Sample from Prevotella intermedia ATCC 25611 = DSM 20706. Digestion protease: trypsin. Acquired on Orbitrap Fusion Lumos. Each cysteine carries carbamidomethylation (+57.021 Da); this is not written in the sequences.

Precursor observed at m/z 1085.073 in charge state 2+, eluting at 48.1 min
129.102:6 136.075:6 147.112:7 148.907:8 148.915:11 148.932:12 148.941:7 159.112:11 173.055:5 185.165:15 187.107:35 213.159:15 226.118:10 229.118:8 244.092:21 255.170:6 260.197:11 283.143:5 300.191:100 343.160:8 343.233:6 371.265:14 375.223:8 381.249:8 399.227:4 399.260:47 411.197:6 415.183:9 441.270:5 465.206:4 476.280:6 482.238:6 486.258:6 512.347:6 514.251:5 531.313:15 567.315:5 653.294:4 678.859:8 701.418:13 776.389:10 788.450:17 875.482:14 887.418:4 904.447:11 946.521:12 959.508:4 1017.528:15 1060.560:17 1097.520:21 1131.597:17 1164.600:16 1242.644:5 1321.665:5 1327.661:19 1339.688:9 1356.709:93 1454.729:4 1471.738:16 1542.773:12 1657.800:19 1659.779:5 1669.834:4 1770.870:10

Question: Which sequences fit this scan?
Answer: SVLVIDADPQANASSGLGVDIK
Confidence in the match: near certain

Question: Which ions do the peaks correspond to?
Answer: y1-18 at 129.102, y1 at 147.112, a2 at 159.112, int(VL-28) at 185.165, b2 at 187.107, int(VL) at 213.159, int(PQ) at 226.118, int(ID) at 229.118, y2 at 260.197, b3 at 300.191, a4 at 371.265, y3 at 375.223, b4-18 at 381.249, b4 at 399.260, int(PQAN) at 411.197, int(IDAD) at 415.183, int(LVID) at 441.270, int(PQANA) at 482.238, b5 at 512.347, y5 at 531.313, y14^2 at 678.859, y7 at 701.418, y8 at 788.450, y9 at 875.482, y10 at 946.521, y11 at 1060.560, y12 at 1131.597, y14-17 at 1339.688, y14 at 1356.709, y15 at 1471.738, y16 at 1542.773, y17 at 1657.800, y18 at 1770.870

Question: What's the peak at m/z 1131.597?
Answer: That peak, m/z 1131.597, is y12: the last 12 residues (ANASSGLGVDIK), charge 1+.